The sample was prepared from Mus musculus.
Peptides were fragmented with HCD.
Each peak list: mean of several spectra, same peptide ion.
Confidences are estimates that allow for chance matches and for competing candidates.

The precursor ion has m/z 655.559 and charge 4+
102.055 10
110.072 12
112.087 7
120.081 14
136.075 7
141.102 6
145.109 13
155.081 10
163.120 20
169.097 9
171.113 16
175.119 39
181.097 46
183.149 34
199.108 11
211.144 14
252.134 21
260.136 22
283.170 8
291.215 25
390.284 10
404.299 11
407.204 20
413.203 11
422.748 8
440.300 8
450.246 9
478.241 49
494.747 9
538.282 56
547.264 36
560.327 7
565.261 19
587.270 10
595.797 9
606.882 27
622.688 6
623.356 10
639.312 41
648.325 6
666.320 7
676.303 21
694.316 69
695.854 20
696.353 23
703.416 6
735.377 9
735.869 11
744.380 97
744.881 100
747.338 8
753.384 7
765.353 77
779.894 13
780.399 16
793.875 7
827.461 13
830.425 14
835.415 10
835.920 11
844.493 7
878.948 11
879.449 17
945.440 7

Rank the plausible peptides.
(+144.10)-DFASEAPTAPLSDAC(+57.02)PLS(+79.97)PHRR, probability 99%

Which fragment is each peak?
175.12 = y1, 283.17 = y4 2+, 587.27 = y9 2+, 260.14 = b1, 407.20 = b2, 478.24 = b3, 694.32 = b5, 765.35 = b6, 844.49 = y7-H3PO4, 422.75 = y7-H3PO4 2+, 538.28 = y9-H3PO4 2+, 595.80 = y10-H3PO4 2+, 639.31 = y11-H3PO4 2+, 695.85 = y12-H3PO4 2+, 744.38 = y13-H3PO4 2+, 779.89 = y14-H3PO4 2+, 830.43 = y15-H3PO4 2+, 878.95 = y16-H3PO4 2+, 547.26 = b4-H2O, 676.30 = b5-H2O, 747.34 = b6-H2O, 945.44 = b8-H2O, 450.25 = a3, 666.32 = a5, 141.10 = internal AP-CO, 169.10 = internal AP, 171.11 = internal PT-CO, 181.10 = internal PT-H2O, 183.15 = internal PL-CO, 199.11 = internal PT, 211.14 = internal PL, 413.20 = internal PLSD, 102.06 = immonium E, 110.07 = immonium H, 112.09 = immonium R-NH3, 120.08 = immonium F, 145.11 = whole tag, 696.35 = y12-H3PO4 2+ M+1, 744.88 = y13-H3PO4 2+ M+1, 780.40 = y14-H3PO4 2+ M+1, 879.45 = y16-H3PO4 2+ M+1

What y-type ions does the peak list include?
y1, y4 and y9.

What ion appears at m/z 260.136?
m/z 260.136 is assigned as b1, that is, the first residue (D), charge 1+.